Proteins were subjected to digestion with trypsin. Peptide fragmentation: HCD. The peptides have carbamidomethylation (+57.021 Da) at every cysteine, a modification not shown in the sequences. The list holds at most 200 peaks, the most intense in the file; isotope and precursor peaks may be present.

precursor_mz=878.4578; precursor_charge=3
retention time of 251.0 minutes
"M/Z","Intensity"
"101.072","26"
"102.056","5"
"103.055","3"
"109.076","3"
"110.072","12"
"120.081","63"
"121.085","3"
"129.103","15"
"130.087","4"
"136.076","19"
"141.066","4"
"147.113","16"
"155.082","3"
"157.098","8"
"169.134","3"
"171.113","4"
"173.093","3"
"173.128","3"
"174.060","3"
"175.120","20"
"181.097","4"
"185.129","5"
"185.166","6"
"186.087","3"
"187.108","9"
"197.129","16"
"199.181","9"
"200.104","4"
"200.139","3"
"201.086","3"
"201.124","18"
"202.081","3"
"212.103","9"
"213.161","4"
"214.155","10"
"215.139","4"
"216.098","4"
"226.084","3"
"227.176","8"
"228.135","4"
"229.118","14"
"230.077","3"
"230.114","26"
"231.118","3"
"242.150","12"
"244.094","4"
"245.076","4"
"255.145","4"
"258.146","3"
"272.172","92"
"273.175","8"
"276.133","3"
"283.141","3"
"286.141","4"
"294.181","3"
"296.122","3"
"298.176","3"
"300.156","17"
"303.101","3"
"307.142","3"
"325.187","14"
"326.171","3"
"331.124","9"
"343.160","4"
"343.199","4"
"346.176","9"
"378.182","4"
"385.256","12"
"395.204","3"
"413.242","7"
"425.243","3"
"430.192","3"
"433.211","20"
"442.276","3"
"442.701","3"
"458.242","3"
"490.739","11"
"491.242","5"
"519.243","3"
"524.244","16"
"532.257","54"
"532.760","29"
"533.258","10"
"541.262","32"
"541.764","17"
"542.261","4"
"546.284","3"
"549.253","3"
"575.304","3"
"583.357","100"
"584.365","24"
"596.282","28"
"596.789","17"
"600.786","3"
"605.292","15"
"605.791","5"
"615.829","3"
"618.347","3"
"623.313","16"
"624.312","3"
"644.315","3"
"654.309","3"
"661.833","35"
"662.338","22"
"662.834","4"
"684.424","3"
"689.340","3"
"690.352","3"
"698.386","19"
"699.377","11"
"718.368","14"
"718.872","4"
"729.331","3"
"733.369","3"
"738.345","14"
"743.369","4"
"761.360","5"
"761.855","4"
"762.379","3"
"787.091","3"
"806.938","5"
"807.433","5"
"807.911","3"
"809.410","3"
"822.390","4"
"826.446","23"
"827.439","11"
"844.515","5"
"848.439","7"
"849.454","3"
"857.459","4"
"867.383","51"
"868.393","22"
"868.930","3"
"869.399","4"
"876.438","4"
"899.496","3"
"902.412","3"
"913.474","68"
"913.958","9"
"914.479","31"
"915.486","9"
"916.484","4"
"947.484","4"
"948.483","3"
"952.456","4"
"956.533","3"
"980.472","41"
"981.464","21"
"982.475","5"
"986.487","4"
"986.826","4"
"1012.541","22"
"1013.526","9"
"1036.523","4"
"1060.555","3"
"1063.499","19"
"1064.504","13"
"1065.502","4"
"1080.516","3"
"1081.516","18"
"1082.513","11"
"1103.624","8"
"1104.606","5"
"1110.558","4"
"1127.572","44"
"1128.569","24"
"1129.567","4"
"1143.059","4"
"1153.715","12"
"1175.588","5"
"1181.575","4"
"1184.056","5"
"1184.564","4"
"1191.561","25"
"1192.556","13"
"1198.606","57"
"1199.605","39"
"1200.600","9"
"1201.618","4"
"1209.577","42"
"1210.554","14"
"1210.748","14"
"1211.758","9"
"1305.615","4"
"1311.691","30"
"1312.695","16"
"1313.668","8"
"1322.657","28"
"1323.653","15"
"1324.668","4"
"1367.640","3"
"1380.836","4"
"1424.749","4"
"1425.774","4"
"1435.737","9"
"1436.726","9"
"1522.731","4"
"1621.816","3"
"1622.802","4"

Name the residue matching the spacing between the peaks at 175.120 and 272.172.
A gap of 97.052 fits proline (P), residue mass 97.053.

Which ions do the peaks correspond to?
101.072 = imm(Q), 102.056 = imm(E), 110.072 = imm(H), 129.103 = a1, 157.098 = b1, 175.120 = y1, 185.129 = int(IA), 187.108 = int(VS), 197.129 = int(LT-H2O), 199.181 = int(II-CO), 201.124 = int(EV-CO), 212.103 = int(TQ-H2O), 214.155 = int(QI-CO), 215.139 = int(LT), 216.098 = int(SQ), 227.176 = int(II), 229.118 = int(EV), 230.114 = int(TQ), 231.118 = int(TQ) iso1, 242.150 = int(QI), 244.094 = int(QD), 245.076 = int(DE), 255.145 = y2-NH3, 258.146 = b2, 272.172 = y2, 273.175 = y2 iso1, 286.141 = int(ADV), 300.156 = int(IAD), 325.187 = int(LTQ-H2O), 331.124 = int(SQD), 343.199 = int(LTQ), 385.256 = y3, 395.204 = b3, 413.242 = int(IIAD), 430.192 = int(DVSQ), 490.739 = b8^2, 491.242 = b8^2 iso1, 524.244 = b4, 532.257 = b9-H2O^2, 532.760 = b9-H2O^2 iso1, 533.258 = b9-H2O^2 iso2, 541.262 = b9^2, 541.764 = b9^2 iso1, 542.261 = b9^2 iso2, 583.357 = y5, 584.365 = y5 iso1, 596.282 = b10-H2O^2, 596.789 = b10-H2O^2 iso1, 605.292 = b10^2, 605.791 = b10^2 iso1, 623.313 = b5, 624.312 = b5 iso1, 661.833 = b11^2, 662.338 = b11^2 iso1, 662.834 = b11^2 iso2, 698.386 = y6, 718.368 = b12^2, 718.872 = b12^2 iso1, 738.345 = b6, 809.410 = y7-NH3, 826.446 = y7, 827.439 = y15^2, 867.383 = b7, 868.393 = b7 iso1, 869.399 = b7 iso2, 913.474 = y8, 914.479 = y8 iso1, 915.486 = y8 iso2, 916.484 = y8 iso3, 980.472 = b8, 1012.541 = y9, 1063.499 = b9-H2O, 1064.504 = b9-H2O iso1, 1065.502 = b9-H2O iso2, 1081.516 = b9, 1082.513 = b9 iso1, 1127.572 = y10, 1128.569 = y10 iso1, 1129.567 = y10 iso2, 1181.575 = a10, 1191.561 = b10-H2O, 1192.556 = b10-H2O iso1, 1198.606 = y11, 1199.605 = y11 iso1, 1200.600 = y11 iso2, 1209.577 = b10, 1311.691 = y12, 1312.695 = y12 iso1, 1322.657 = b11, 1323.653 = b11 iso1, 1435.737 = b12, 1621.816 = b14

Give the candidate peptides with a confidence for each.
[Carbamyl]-ITHEVDELTQIIADVSQDPTLPR [0.99]

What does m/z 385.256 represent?
The peak at m/z 385.256 belongs to y3, i.e. the last 3 residues (LPR), charge 1+.